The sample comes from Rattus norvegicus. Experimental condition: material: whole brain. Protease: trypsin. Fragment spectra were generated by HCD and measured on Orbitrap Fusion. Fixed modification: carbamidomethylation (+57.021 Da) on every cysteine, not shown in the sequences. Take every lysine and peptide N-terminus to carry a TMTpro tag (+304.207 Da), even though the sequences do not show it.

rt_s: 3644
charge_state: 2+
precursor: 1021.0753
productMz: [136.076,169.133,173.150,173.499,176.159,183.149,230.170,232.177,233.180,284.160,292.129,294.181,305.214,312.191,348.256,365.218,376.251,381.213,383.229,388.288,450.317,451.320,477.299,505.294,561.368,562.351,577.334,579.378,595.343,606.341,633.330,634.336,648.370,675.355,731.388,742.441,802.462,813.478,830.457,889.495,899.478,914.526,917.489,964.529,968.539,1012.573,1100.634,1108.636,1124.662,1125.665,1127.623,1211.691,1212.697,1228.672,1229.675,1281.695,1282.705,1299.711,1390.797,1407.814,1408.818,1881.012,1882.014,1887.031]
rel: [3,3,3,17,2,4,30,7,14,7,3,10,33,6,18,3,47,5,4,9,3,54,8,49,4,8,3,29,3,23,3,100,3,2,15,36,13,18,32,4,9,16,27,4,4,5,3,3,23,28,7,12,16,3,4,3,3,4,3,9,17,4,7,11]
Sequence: AEEPVSPLTAYQK (prob. 0.99)
Mods: only the fixed ones | Chemical formula: C80[13C]14H151N17[15N]4O28 | Theoretical neutral mass: 2040.1389 Da | Mass error: -1.4 ppm | Explained intensity: 78% | Backbone bonds with an ion: 11 of 12 | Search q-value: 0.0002 | From protein: Ankyrin-3 (Ank3, O70511) | Neutral mass: 2040.136 Da
Ions assigned:
imm. Y	136.076
int(PVS)	284.160
int(YQ)	292.129
int(PLT-18)	294.181
whole tag	305.214
int(PLT)	312.191
a1	348.256
b1	376.251
int(PVSP)	381.213
int(PLTA)	383.229
y1	451.320
a2	477.299
b2	505.294
y2-18	561.368
y2-17	562.351
y2	579.378
int(PVSPLT)	595.343
b3	634.336
b4	731.388
y3	742.441
a5	802.462
y4	813.478
b5	830.457
a6	889.495
b6-18	899.478
y5	914.526
b6	917.489
y7	1124.662
y7 isotope	1125.665
b8	1127.623
y8	1211.691
y8 isotope	1212.697
b9	1228.672
b9 isotope	1229.675
b10-18	1281.695
b10-18 isotope	1282.705
b10	1299.711
y10-17	1390.797
y10	1407.814